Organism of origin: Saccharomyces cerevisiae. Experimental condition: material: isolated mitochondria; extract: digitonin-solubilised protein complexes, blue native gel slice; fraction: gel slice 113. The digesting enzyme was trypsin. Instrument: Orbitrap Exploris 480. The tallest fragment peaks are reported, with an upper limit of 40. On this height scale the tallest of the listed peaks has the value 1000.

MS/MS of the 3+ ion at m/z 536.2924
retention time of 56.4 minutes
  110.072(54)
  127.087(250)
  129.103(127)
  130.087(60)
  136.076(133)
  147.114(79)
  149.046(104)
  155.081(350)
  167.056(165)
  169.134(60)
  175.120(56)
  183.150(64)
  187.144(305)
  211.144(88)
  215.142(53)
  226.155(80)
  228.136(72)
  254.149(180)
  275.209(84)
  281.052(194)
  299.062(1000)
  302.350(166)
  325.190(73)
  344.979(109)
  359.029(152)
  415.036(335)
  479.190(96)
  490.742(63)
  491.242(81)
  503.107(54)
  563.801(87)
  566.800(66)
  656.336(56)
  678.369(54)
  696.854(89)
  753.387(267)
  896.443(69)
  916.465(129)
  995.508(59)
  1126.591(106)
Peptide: GPVINPLYPHEDKK (0.99)
Molecular formula: C74H115N19O21 | Calculated mass: 1605.8515 Da | Matched intensity: 39% | Bonds covered: 8 of 13 | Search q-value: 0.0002 | Source protein: Glutamyl-tRNA(Gln) amidotransferase subunit A, mitochondrial (HER2, Q03557) | Location: 112-125 | Neutral mass: 1605.855 Da
Marked peaks: 147.11 = y1 +K, 275.21 = y2 +K, 656.34 = y5 +HED, 753.39 = y6 +P, 916.47 = y7 +Y, 1126.59 = y9 +PL, 563.80 = y9^2, 155.08 = b2 +GP, 254.15 = b3 +V, 129.10 = y1-H2O, 130.09 = y1-NH3, 127.09 = a2, 226.16 = a3, 325.19 = internal INP, 479.19 = internal PHED, 110.07 = imm(H), 136.08 = imm(Y)